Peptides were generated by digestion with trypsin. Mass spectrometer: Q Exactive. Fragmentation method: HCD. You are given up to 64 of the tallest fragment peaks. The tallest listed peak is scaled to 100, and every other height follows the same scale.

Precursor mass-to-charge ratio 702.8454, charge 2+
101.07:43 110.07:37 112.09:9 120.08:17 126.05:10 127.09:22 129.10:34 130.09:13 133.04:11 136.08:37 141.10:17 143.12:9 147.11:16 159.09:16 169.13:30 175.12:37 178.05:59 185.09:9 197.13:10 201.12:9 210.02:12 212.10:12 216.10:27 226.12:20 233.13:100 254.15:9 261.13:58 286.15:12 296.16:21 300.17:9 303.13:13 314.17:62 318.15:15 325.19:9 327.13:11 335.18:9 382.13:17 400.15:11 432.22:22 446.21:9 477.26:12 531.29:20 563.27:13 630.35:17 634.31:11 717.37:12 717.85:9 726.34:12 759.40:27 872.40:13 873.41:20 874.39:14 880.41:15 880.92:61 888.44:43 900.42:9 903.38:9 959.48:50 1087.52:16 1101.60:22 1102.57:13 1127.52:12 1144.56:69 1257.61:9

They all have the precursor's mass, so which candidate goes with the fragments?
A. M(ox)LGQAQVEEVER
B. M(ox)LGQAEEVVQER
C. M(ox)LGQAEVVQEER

B, that is, M(ox)LGQAEEVVQER. b and y ion matches: 9 for A, 12 for B and 9 for C.

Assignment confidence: confident, 99%
Fragment ions: 233.13: a_2 | 1144.56: y_10 | 261.13: b_2 | 959.48: y_8 | 101.07: Q immonium | 888.44: y_7 | 175.12: y_1 | 759.40: y_6 | 432.22: y_3 | 531.29: y_4 | 630.35: y_5 | 318.15: b_3 | 874.39: b_8 | 286.15: y_2-H2O | 197.13: b_2-CH4SO | 446.21: b_4 | 254.15: b_3-CH4SO | 112.09: R-NH3 immonium